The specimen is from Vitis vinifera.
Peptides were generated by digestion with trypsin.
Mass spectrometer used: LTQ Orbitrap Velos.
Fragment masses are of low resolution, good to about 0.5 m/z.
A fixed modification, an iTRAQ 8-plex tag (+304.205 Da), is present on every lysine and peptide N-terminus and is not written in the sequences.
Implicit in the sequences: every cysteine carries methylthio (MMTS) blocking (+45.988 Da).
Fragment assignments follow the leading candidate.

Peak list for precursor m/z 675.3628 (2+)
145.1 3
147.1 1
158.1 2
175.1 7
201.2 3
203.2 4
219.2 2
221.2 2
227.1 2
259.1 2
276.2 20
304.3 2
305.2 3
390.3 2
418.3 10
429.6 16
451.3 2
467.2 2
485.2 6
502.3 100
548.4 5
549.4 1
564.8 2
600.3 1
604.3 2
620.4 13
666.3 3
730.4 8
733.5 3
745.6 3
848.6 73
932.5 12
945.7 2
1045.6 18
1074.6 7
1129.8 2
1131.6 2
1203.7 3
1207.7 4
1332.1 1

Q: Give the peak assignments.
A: y1 175.1, y2 276.2, y4 502.3, y6 730.4, y8 932.5, b1 418.3, b3 620.4, b4 733.5, b5 848.6, b6 945.7, b7 1074.6, y1-17 158.1, y2-17 259.1, y4-17 485.2, y5-17 600.3, a1 390.3, precursor-18(2+) 666.3

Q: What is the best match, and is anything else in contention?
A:
* LSDLDPETR (confidence 0.99)

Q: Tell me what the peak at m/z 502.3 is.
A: The ion y4 gives the peak at m/z 502.3; it corresponds to the last 4 residues (PETR), charge 1+.